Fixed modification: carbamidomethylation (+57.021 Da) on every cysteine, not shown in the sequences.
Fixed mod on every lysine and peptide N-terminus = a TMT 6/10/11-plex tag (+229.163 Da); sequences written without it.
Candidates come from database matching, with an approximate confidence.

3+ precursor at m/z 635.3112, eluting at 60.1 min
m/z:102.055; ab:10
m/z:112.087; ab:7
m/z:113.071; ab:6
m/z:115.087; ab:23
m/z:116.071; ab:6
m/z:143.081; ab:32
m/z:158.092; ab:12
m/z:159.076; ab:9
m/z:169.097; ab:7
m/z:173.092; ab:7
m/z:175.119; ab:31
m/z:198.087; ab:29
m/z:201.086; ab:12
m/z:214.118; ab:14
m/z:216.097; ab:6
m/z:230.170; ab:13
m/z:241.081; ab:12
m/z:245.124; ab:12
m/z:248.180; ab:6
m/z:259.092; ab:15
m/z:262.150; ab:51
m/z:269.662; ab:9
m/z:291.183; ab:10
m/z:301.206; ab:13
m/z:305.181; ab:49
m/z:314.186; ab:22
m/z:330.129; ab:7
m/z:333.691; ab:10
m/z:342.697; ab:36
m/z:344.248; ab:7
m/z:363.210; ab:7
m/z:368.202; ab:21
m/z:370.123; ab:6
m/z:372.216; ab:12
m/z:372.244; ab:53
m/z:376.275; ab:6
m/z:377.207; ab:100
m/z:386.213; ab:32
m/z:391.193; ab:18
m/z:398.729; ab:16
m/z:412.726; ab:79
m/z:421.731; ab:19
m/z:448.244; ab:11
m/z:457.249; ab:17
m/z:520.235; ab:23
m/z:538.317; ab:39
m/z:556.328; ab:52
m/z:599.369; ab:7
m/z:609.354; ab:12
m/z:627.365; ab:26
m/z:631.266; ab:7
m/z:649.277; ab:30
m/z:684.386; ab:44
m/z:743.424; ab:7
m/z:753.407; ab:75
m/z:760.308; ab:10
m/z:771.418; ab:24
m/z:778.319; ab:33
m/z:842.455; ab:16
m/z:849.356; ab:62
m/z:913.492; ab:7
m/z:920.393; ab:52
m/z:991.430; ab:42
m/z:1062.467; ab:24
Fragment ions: {"y1": 175.119, "y2": 262.150, "y3": 391.193, "y4": 520.235, "y5": 649.277, "y6": 778.319, "y7": 849.356, "y8": 920.393, "y9": 991.430, "y10": 1062.467, "b1": 301.206, "b2": 372.244, "b4": 556.328, "b5": 627.365, "b6": 684.386, "b7": 771.418, "b8": 842.455, "b9": 913.492, "y1-NH3": 158.092, "y2-NH3": 245.124, "y5-H2O": 631.266, "y6-H2O": 760.308, "b4-H2O": 538.317, "b5-H2O": 609.354, "b7-H2O": 753.407, "a2": 344.248, "a5": 599.369, "a7": 743.424, "internal-AA-CO": 115.087, "internal-AA": 143.081, "internal-SA": 159.076, "internal-AP": 169.097, "internal-AE-CO": 173.092, "internal-SAG-H2O": 198.087, "internal-AE": 201.086, "internal-AAA": 214.118, "internal-SAG": 216.097, "internal-EE-H2O": 241.081, "internal-EE": 259.092, "internal-AEE": 330.129, "imm. E": 102.055, "imm. R-NH3": 112.087, "tag ion": 230.170}
Candidate: AAPSAGSAAAAAEEEESR
Match probability: 99%
Calculated monoisotopic mass: 1902.9122 Da; Precursor error: -0.2 ppm; Bond coverage: 16 of 17; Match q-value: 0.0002; Protein: U3 small nucleolar RNA-associated protein 18 homolog (Utp18, Q5SSI6); Position in protein: 48-65; Protein's organism: Mus musculus; Precursor neutral mass: 1902.912 Da; Order taken from the database: P3-S4

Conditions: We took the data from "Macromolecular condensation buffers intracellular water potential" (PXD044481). The biological material was derived from Mus musculus. Experimental condition: material: primary lung fibroblasts; tmt channels: control, hypoosmotic, hyperosmotic, low temperature, high temperature (duplicates) mixed in one run. The protein sample was treated with trypsin for digestion. Data were collected with HCD fragmentation on Q Exactive.